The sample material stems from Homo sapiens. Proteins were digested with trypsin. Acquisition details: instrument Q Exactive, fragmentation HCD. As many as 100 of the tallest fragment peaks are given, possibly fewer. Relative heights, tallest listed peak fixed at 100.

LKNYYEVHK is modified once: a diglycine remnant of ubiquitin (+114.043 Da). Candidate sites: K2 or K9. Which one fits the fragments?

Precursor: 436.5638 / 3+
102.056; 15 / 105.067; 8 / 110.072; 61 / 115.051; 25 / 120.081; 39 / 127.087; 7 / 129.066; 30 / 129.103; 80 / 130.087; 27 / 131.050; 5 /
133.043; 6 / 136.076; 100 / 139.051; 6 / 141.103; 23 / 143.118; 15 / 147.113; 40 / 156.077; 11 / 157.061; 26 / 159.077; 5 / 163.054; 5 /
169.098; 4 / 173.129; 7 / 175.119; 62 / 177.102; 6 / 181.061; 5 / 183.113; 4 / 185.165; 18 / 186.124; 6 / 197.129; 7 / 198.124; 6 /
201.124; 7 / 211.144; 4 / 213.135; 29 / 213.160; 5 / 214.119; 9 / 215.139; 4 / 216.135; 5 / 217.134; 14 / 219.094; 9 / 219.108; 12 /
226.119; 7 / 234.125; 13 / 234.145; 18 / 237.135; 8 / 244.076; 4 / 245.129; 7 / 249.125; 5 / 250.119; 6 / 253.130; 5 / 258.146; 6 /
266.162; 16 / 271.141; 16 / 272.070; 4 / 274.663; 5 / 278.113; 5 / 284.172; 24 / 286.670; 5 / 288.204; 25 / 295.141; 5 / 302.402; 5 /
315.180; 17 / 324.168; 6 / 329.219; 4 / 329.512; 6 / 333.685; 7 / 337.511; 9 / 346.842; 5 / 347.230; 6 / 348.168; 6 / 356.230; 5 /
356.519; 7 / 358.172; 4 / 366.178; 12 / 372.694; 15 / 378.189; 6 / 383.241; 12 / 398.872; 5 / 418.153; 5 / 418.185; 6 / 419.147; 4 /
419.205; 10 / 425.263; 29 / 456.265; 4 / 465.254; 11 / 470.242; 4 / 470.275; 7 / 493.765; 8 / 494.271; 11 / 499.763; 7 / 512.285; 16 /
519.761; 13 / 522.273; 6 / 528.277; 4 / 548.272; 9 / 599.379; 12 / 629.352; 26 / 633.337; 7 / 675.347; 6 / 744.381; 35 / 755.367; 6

Site assignment: K2 (LK(gg)NYYEVHK). When tested against y1 at 147.113, y2 at 284.172 and y4 at 512.285, the placement at K2 holds and the placement at K9 does not.

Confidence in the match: 0.99
Ion assignments:
Imm-E: 102.056
Imm-H: 110.072
y1-H2O: 129.103
y1-NH3: 130.087
Imm-Y: 136.076
y1: 147.113
y2-H2O: 266.162
y2: 284.172
internal EVH-H2O: 348.168
b2: 356.230
internal EVH: 366.178
y3: 383.241
y8+++: 398.872
b3: 470.275
y4-H2O: 494.271
y4: 512.285
b4: 633.337
y5: 675.347